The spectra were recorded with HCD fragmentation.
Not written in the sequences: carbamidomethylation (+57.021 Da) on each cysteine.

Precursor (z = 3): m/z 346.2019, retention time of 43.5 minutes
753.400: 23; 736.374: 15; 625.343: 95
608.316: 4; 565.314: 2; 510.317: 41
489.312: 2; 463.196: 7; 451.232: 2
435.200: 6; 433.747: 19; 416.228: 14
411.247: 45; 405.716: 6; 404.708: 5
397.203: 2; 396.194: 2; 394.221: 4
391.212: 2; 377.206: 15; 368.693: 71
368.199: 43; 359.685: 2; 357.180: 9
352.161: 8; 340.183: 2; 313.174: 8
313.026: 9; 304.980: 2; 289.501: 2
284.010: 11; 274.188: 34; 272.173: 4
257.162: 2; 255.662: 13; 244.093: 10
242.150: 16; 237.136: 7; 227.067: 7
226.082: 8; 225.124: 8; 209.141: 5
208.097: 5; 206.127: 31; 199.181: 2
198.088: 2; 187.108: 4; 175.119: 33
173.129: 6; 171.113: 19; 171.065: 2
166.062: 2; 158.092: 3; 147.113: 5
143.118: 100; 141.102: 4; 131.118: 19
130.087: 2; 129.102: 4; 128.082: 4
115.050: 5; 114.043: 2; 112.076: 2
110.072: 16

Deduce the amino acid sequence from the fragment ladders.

The precursor is at m/z 346.2019, its charge is 3+, and its neutral mass is 1035.584 Da.

y ladder, read from the C-terminal end, beginning with water plus a proton (19.018):
y1 175.119: +156.101 = R
y2 274.188: +99.069 = V
y3 411.247: +137.059 = H
y4 510.317: +99.070 = V
y5 625.343: +115.026 = D
y6 753.400: +128.057 = Q
Step from the final y ion to the whole peptide (MH+): 283.19 = a gap, not read here

These steps get as far as [gap 283.19]QDVHVR, leaving the gaps open.

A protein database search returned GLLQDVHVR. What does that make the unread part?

GLL weighs 283.190, for the gap of 283.19.
Whole peptide: calculated 1035.583 Da, measured 1035.584.

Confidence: 99%
Fragment assignments: 175.12 (y1); 274.19 (y2); 411.25 (y3); 206.13 (y3++); 510.32 (y4); 255.66 (y4++); 625.34 (y5); 313.17 (y5++); 753.40 (y6); 377.21 (y6++); 433.75 (y7++); 289.50 (y7+++); 171.11 (b2); 158.09 (y1-NH3); 257.16 (y2-NH3); 394.22 (y3-NH3); 608.32 (y5-NH3); 736.37 (y6-NH3); 368.20 (y6-H2O++); 368.69 (y6-NH3++); 143.12 (a2); 209.14 (VH-CO internal); 237.14 (VH internal); 242.15 (LQ internal); 244.09 (QD internal); 352.16 (DVH internal); 357.18 (LQD internal); 451.23 (DVHV internal); 110.07 (Imm-H)